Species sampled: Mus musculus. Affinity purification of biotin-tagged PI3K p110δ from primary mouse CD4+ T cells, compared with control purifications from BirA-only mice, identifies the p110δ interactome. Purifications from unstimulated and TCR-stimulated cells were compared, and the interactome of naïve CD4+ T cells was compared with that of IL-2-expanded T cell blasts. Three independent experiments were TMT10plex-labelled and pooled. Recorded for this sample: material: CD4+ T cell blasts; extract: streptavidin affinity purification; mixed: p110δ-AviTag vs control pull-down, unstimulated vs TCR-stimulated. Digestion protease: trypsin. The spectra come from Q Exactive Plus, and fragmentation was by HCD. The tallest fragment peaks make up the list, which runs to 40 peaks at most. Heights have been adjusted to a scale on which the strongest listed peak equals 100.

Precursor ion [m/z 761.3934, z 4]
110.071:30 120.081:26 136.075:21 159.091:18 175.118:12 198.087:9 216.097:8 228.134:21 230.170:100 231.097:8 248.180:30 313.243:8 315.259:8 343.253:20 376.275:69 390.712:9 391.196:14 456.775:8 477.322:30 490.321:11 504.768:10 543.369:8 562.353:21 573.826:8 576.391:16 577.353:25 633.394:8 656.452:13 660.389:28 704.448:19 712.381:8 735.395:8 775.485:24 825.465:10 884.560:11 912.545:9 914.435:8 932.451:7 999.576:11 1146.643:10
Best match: EENK(tmt)SDM(ox)NTVLNYIFSHAQVTK(tmt), probability 0.90
Molecular formula: C127[13C]8H214N32[15N]2O43S
Calculated monoisotopic mass: 3041.5534 Da
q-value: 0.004
Protein: Acetyl-CoA carboxylase 1 (Acaca, Q5SWU9)
Residues: 1014-1035
Organism: Mus musculus
Stretches of unproven order: E1-D6, M7-V10, L11-I14
Assigned peaks:
110.071 30 immonium H
120.081 26 immonium F
136.075 21 immonium Y
159.091 18 ?
175.118 12 ?
198.087 9 internal NT-18
216.097 8 internal NT
228.134 21 internal LN
230.170 100 whole tag
231.097 8 a2
248.180 30 ?
313.243 8 ?
315.259 8 ?
343.253 20 ?
376.275 69 y1
390.712 9 ?
391.196 14 internal LNY
456.775 8 y6^2
477.322 30 y2
490.321 11 ?
504.768 10 ?
543.369 8 ?
562.353 21 ?
573.826 8 y8^2
576.391 16 y3
577.353 25 ?
633.394 8 ?
656.452 13 ?
660.389 28 ?
704.448 19 y4
712.381 8 b4-18
735.395 8 ?
775.485 24 y5
825.465 10 y12^2
884.560 11 ?
912.545 9 y6
914.435 8 b6-18
932.451 7 b6
999.576 11 y7
1146.643 10 y8